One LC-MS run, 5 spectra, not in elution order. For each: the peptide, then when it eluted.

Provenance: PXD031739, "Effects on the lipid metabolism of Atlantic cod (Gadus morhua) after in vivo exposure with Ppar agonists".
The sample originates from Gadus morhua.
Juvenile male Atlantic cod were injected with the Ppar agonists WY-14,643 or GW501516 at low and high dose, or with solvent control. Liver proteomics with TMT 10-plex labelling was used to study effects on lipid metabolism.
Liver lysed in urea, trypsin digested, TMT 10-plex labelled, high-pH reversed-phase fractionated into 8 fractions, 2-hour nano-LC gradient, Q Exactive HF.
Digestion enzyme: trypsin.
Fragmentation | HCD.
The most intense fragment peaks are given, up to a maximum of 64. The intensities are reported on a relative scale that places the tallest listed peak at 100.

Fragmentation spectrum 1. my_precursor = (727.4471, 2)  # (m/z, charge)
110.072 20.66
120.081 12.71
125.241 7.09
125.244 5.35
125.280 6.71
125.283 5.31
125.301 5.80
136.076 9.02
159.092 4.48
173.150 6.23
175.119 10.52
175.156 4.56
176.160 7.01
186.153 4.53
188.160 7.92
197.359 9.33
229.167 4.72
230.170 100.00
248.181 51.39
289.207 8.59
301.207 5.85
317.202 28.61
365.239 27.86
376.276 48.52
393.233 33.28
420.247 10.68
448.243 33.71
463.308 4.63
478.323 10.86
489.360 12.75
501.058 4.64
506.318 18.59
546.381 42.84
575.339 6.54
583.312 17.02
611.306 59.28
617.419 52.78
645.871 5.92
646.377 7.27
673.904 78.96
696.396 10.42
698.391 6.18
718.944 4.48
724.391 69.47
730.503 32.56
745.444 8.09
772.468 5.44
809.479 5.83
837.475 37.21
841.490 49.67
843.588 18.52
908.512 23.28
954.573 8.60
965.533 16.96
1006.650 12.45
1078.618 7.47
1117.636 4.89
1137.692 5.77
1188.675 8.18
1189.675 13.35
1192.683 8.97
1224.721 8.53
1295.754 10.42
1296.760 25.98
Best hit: [+229.1629]-SMYLIAGLK[+229.1629], 99%
Assigned peaks:
imm. Y	136.076
whole tag	230.170
a1	289.207
b1	317.202
y1	376.276
a2	420.247
b2	448.243
y2	489.360
y3	546.381
a3	583.312
b3	611.306
y4	617.419
a4	696.396
b4	724.391
y5	730.503
a5	809.479
b5	837.475
y6	843.588
b6	908.512
b7	965.533
y7	1006.650
b8	1078.618
y8	1137.692
RT (min): 73.4

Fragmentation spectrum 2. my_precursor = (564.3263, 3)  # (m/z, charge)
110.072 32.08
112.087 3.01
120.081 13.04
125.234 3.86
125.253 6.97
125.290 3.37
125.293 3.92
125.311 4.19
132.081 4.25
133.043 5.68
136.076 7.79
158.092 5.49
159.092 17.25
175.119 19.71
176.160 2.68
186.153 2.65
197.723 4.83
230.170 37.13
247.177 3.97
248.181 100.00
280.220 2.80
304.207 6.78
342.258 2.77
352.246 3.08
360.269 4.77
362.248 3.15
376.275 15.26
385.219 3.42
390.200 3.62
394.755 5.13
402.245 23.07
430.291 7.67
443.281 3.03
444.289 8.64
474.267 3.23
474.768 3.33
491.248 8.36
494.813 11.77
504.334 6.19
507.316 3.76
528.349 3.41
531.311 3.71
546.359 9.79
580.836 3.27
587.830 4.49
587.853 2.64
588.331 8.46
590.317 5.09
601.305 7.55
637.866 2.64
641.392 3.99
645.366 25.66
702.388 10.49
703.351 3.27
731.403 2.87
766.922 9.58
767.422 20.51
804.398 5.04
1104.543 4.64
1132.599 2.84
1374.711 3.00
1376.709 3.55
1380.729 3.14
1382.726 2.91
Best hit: [+229.1629]-K[+229.1629]GSGVTWDNLR, 99%
Assigned peaks:
imm. R-NH3	112.087
y1-NH3	158.092
imm. W	159.092
y1	175.119
whole tag	230.170
y3-NH3	385.219
b4(2+)	394.755
y3	402.245
b5(2+)	444.289
b6(2+)	494.813
b7(2+)	587.853
b8(2+)	645.366
b9(2+)	702.388
y5	703.351
y6	804.398
y10	1104.543
RT (min): 42.0

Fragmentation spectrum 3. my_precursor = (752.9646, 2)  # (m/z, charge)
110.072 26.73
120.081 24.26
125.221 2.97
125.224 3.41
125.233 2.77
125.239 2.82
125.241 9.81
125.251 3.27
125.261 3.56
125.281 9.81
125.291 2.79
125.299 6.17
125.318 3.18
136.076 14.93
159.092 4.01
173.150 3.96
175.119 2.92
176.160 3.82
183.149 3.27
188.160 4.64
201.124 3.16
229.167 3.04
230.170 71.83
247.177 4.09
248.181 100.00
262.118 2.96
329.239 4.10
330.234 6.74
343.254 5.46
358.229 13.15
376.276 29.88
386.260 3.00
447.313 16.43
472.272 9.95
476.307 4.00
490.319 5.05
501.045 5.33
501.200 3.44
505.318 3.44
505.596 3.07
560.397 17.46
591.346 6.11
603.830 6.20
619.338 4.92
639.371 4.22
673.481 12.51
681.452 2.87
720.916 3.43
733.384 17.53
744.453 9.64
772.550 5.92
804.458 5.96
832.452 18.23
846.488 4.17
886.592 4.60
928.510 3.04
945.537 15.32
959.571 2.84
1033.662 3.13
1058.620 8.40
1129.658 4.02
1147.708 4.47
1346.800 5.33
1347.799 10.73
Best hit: [+229.1629]-QNFNVILAK[+229.1629], 99%
Assigned peaks:
imm. F	120.081
whole tag	230.170
a1	330.234
b1	358.229
y1	376.276
y2	447.313
b2	472.272
y3	560.397
a3	591.346
b3	619.338
y4	673.481
b4	733.384
parent-NH3(2+)	744.453
y5	772.550
a5	804.458
b5	832.452
y6	886.592
b6-NH3	928.510
b6	945.537
y7	1033.662
b7	1058.620
b8	1129.658
y8	1147.708
RT (min): 62.9

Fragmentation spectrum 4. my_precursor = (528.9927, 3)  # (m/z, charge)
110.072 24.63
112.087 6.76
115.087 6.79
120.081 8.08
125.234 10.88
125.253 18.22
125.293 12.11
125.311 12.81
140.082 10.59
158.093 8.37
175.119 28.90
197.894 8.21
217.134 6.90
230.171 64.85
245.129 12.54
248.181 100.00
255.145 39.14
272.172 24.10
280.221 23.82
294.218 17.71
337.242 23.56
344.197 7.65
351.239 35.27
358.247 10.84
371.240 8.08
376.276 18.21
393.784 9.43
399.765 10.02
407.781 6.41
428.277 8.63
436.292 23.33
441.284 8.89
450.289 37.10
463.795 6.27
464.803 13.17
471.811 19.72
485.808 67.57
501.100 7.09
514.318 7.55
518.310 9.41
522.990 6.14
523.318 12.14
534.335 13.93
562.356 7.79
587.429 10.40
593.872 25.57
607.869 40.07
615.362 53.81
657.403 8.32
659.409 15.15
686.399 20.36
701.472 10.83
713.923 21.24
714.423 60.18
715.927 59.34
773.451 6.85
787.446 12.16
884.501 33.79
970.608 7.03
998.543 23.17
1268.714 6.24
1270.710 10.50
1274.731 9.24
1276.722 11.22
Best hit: [+229.1629]-K[+229.1629]NPTAPFVPR, 99%
Assigned peaks:
imm. R-NH3	112.087
imm. F	120.081
y1-NH3	158.093
y1	175.119
int(PF-CO)	217.134
whole tag	230.171
int(PF)	245.129
y2-NH3	255.145
y2	272.172
b1(2+)	294.218
int(PFV)	344.197
b2(2+)	351.239
y3	371.240
b3(2+)	399.765
b4-H2O(2+)	441.284
b4(2+)	450.289
b5(2+)	485.808
y4	518.310
parent-H2O(3+)	522.990
parent-NH3(3+)	523.318
b6(2+)	534.335
b1	587.429
b7(2+)	607.869
y5	615.362
b8(2+)	657.403
y6	686.399
b2	701.472
y7	787.446
y8	884.501
b5	970.608
y9	998.543
RT (min): 37.7

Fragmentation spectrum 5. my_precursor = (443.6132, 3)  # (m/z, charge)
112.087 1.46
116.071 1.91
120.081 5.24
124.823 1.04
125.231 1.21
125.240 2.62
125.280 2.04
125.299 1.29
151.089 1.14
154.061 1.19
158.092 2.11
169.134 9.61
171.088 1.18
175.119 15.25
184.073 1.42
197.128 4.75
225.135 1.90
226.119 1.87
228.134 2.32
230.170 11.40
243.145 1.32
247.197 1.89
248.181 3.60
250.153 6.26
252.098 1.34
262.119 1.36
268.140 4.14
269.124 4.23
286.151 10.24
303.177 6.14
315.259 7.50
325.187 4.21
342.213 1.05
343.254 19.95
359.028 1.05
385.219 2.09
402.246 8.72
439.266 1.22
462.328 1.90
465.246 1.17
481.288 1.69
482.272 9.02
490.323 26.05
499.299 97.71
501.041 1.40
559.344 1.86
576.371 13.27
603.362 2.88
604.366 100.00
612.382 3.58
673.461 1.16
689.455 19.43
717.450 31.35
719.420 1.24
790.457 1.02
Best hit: [+229.1629]-IFNLLPVQR, 99%
Assigned peaks:
imm. R-NH3	112.087
imm. F	120.081
y1-NH3	158.092
int(PV-CO)	169.134
y1	175.119
int(PV)	197.128
int(NL)	228.134
whole tag	230.170
y4(2+)	250.153
int(FN)	262.119
y2-NH3	286.151
y2	303.177
a1	315.259
int(PVQ)	325.187
b1	343.254
y3-NH3	385.219
y3	402.246
a2	462.328
y4-H2O	481.288
y4-NH3	482.272
b2	490.323
y4	499.299
a3	576.371
b3	604.366
y5	612.382
a4	689.455
b4	717.450
RT (min): 78.5